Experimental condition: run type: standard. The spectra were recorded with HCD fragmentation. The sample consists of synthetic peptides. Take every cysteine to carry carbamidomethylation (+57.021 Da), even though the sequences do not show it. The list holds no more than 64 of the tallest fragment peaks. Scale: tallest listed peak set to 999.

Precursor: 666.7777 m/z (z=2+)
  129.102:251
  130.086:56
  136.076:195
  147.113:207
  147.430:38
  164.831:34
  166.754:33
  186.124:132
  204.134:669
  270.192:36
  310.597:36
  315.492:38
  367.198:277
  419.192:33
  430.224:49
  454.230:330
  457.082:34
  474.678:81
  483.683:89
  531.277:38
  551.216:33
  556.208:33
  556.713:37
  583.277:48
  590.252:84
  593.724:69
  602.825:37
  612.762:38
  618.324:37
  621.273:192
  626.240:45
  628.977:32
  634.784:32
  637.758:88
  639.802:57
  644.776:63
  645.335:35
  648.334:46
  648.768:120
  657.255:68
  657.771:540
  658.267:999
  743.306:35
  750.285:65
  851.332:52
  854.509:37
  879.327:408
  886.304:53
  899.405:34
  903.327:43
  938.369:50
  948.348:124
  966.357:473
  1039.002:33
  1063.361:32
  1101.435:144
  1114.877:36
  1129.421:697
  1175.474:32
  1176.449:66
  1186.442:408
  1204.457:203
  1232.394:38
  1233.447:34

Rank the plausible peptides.
RLCCCESYGK (very high, 99%)

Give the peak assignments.
147.113,y1
204.134,y2
367.198,y3
454.230,y4
583.277,y5
743.306,y6
903.327,y7
1063.361,y8
1176.449,y9
270.192,b2
430.224,b3
590.252,b4
750.285,b5
879.327,b6
966.357,b7
483.683,b7^2+
1129.421,b8
1186.442,b9
593.724,b9^2+
129.102,y1-H2O
130.086,y1-NH3
186.124,y2-H2O
886.304,y7-NH3
948.348,b7-H2O
474.678,b7-H2O^2+
556.208,b8-H2O^2+
851.332,a6
938.369,a7
1101.435,a8
657.771,parent-H2O^2+
658.267,parent-NH3^2+
136.076,Imm-Y
556.713,b8-H2O^2+ isotope

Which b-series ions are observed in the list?
b2, b3, b4, b5, b6, b7, b8 and b9.